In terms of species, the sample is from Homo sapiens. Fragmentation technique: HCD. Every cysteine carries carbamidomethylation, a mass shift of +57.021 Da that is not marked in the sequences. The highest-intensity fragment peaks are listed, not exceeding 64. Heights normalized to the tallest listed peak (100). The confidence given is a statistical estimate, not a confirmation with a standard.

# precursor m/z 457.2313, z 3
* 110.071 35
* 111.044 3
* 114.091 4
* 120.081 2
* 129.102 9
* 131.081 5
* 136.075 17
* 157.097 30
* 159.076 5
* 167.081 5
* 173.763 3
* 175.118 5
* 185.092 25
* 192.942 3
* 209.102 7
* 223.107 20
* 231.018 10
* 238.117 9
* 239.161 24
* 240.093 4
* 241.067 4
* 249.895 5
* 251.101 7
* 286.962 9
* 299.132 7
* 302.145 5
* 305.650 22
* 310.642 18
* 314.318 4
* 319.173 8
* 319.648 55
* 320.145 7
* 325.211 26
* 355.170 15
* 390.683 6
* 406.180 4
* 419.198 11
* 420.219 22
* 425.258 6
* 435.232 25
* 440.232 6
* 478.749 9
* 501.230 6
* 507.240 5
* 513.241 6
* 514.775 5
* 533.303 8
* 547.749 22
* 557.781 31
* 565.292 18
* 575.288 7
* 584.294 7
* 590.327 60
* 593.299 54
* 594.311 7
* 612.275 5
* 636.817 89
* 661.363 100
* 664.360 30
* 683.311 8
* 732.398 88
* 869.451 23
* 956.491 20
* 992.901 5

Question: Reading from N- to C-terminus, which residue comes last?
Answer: R, arginine.

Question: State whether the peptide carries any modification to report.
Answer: Nope.

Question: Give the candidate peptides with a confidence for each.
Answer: PSASASHAAGITGSR 99%

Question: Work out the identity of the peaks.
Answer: 110.071 [H immonium] | 131.081 [int SA-CO] | 157.097 [a2] | 159.076 [int SA] | 167.081 [b2-H2O] | 175.118 [y1] | 185.092 [b2] | 209.102 [int HA] | 238.117 [b3-H2O] | 302.145 [y3-NH3] | 310.642 [b7-H2O 2+] | 319.173 [y3] | 319.648 [b7 2+] | 355.170 [b8 2+] | 390.683 [b9 2+] | 419.198 [b10 2+] | 420.219 [y4] | 435.232 [y9 2+] | 478.749 [y10 2+] | 501.230 [b6] | 533.303 [y5] | 557.781 [y12 2+] | 584.294 [y13-H2O 2+] | 590.327 [y6] | 593.299 [y13 2+] | 636.817 [y14 2+] | 661.363 [y7] | 732.398 [y8] | 869.451 [y9] | 956.491 [y10]

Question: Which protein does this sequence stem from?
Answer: Ubiquitin carboxyl-terminal hydrolase 19 (USP19, O94966), residues 61 to 75.

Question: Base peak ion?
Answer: The signal at m/z 661.363 is annotated y7: the last 7 residues (AGITGSR), charge 1+.

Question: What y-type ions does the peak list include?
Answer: y1, y3, y4, y5, y6, y7, y8, y9, y10, y12, y13 and y14.

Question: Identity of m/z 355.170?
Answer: The identity of the m/z 355.170 peak is b8 2+: the first 8 residues (PSASASHA), charge 2+.